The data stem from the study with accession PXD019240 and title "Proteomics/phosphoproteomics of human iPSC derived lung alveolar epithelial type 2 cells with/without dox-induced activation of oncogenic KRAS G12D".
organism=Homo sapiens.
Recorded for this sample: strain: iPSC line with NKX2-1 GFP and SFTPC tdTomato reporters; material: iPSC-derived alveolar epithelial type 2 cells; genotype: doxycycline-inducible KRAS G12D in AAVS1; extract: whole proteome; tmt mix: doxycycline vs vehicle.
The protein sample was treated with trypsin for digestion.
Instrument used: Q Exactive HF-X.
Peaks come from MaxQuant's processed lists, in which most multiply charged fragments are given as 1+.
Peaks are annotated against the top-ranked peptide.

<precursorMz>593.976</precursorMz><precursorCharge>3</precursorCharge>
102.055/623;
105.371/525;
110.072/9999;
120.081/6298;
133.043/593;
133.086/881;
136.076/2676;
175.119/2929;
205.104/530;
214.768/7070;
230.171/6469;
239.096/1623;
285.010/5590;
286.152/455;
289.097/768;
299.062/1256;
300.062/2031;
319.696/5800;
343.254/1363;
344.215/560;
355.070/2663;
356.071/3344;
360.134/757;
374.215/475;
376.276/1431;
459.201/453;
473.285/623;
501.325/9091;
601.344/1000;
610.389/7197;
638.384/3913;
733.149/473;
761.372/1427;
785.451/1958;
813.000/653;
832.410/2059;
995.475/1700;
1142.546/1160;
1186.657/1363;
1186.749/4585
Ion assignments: immonium H (110.072) | b3 (501.325) | a4 (610.389) | intact tag (230.171) | immonium F (120.081) | b4(2+) (319.696) | b4 (638.384) | y1 (175.119) | immonium Y (136.076) | y7 (832.410) | b5 (785.451) | y8 (995.475) | y6 (761.372) | b1 (343.254) | y9 (1142.546) | y5 (601.344) | int C[Carbamidomethyl]Q (289.097) | int AC[Carbamidomethyl]Q (360.134) | y4 (473.285) | immonium C(cam) (133.043) | y3 (374.215) | y2-17 (286.152) | int AC[Carbamidomethyl]QV (459.201)
Peptide matches: {"[TMT6plex]-ITGHFYAC[Carbamidomethyl]QVAQR": 0.99}
Bond coverage: 10 of 12
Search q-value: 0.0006
Protein match: Insulin-like growth factor 2 mRNA-binding protein 3 (IGF2BP3, O00425)
Taxon: Homo sapiens
Measured neutral mass: 1778.906 Da